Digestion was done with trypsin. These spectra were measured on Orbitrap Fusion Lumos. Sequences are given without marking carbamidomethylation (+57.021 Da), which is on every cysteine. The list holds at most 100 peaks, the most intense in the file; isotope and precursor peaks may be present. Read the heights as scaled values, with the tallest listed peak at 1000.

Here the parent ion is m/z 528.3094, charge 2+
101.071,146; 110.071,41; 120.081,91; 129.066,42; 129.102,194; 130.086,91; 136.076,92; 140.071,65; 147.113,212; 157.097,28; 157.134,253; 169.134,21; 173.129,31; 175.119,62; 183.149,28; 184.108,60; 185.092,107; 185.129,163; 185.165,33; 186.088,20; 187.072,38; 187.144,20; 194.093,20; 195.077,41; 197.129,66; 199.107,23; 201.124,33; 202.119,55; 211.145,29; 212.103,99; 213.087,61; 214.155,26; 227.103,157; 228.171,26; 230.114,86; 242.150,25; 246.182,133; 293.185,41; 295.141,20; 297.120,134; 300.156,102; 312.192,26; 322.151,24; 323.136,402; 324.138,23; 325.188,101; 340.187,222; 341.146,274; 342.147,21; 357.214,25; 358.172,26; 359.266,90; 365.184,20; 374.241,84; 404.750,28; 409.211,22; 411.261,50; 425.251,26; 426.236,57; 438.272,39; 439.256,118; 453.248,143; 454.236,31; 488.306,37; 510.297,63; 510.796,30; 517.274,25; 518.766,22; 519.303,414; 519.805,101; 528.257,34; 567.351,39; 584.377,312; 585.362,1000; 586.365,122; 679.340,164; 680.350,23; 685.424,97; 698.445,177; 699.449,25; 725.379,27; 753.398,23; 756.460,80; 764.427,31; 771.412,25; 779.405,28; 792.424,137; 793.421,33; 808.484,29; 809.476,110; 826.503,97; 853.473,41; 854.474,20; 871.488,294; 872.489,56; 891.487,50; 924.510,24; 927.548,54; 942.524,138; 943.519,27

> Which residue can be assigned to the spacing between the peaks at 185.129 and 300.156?
The distance between the peaks is 115.027, which fits the residue mass of aspartate (D), 115.027.

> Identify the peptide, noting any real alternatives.
  LADATPINIK | high

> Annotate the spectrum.
519.303 parent-18^2+
584.377 y_5
871.488 y_8
157.134 a_2
147.113 y_1
129.102 y_1-18
185.129 b_2
942.524 y_9
300.156 b_3
325.188 PIN internal
519.805 parent-18^2+ isotope
685.424 y_6
130.086 y_1-17
374.241 y_3
756.460 y_7
426.236 TPIN internal
872.489 y_8 isotope
891.487 b_9-18
853.473 y_8-18
567.351 y_5-17
438.272 PINI internal
312.192 TPI internal
357.214 y_3-17
924.510 y_9-18
854.474 y_8-18 isotope

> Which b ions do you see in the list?
b2 and b3.

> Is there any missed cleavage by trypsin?
Zero.

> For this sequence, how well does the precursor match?
Since the calculated m/z is 528.3084, the error works out to +1.9 ppm.